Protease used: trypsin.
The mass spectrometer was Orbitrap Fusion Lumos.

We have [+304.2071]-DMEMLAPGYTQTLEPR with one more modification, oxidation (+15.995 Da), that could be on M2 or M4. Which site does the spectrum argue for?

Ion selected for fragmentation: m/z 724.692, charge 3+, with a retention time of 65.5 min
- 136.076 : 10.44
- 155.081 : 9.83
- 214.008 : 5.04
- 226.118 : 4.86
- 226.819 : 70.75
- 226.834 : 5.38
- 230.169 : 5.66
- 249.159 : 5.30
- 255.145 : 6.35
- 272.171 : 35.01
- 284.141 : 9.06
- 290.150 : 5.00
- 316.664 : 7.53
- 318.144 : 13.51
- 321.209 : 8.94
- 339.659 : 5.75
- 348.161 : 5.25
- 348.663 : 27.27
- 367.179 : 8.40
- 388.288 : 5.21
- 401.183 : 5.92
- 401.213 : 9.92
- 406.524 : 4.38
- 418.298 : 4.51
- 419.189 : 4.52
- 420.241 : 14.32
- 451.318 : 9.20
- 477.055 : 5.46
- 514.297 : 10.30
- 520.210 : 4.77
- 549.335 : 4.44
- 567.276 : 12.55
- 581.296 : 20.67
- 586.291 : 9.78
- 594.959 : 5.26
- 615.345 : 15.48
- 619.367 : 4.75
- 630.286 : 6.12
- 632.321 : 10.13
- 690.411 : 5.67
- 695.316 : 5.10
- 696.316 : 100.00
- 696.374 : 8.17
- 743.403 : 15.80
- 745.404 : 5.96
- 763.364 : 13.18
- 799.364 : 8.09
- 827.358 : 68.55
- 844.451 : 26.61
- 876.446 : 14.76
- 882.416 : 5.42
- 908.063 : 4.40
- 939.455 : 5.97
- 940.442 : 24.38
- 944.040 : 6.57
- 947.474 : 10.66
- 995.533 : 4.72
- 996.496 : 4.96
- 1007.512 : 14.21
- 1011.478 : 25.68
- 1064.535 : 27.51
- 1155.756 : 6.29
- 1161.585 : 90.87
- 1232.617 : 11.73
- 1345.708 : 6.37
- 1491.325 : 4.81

Site: M2. Peptide: [+304.2071]-DM[+15.9949]EMLAPGYTQTLEPR. Modification at M2 explains b2+ at 567.276 and b3+ at 696.316; modification at M4 does not.

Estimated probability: 99%
Fragment matches:
- imm Y, 136.08
- PG internal, 155.08
- APG internal, 226.12
- y2-NH3+, 255.15
- y2+, 272.17
- PGY internal, 318.14
- y3+, 401.21
- PGYT internal, 419.19
- b1+, 420.24
- y4+, 514.30
- b2+, 567.28
- y10++, 581.30
- y5+, 615.35
- b3-CH4SO+, 632.32
- b3+, 696.32
- y6+, 743.40
- b4-CH4SO+, 763.36
- a4+, 799.36
- b4+, 827.36
- y7+, 844.45
- b5-CH4SO+, 876.45
- b5+, 940.44
- b6-CH4SO+, 947.47
- y8+, 1007.51
- b6+, 1011.48
- y9+, 1064.54
- y10+, 1161.59
- y11+, 1232.62
- y12+, 1345.71